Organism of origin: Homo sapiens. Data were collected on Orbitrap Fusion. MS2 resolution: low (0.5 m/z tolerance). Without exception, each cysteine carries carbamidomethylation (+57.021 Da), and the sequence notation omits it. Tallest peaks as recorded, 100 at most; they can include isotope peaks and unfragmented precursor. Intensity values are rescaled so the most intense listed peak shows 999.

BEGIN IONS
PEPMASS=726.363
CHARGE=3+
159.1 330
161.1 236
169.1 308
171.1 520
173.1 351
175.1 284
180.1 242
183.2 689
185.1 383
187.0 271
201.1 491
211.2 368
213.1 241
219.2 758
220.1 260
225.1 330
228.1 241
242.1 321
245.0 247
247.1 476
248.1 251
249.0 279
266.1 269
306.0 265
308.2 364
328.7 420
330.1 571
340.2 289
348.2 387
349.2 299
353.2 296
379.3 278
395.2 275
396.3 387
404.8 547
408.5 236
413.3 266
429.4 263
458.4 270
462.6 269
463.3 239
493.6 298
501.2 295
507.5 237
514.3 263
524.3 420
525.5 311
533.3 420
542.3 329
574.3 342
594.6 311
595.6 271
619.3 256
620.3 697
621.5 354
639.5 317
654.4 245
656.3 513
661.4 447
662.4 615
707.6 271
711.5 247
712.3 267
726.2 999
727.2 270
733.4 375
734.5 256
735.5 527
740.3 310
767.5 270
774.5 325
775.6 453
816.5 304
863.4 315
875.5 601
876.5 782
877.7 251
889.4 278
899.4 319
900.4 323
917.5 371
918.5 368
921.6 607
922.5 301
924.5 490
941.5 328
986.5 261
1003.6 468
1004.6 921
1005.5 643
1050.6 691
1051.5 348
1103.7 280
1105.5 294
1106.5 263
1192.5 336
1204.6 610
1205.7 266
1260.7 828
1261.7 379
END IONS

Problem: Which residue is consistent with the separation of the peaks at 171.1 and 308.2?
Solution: gap=137.1; residue=histidine (H); residue mass=137.1

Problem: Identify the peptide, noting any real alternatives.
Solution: VAHSFNCTPIEGMLSHQLK(+8), confident

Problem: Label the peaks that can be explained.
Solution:
171.1	b_2
308.2	b_3
328.7	b_6 2+
395.2	b_4
396.3	y_3
533.3	y_4
542.3	b_5
620.3	y_5
656.3	b_6
733.4	y_6
816.5	b_7
917.5	b_8
921.6	y_8
922.5	y_8 13C
1050.6	y_9
1051.5	y_9 13C
1260.7	y_11
1261.7	y_11 13C

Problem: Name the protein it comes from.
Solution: Proliferation-associated protein 2G4 (PA2G4, Q9UQ80), residues 173 to 191.

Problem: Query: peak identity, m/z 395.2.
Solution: m/z 395.2 = b_4; the first 4 residues (VAHS), charge 1+.

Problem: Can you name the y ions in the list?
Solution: y3, y4, y5, y6, y8, y9 and y11.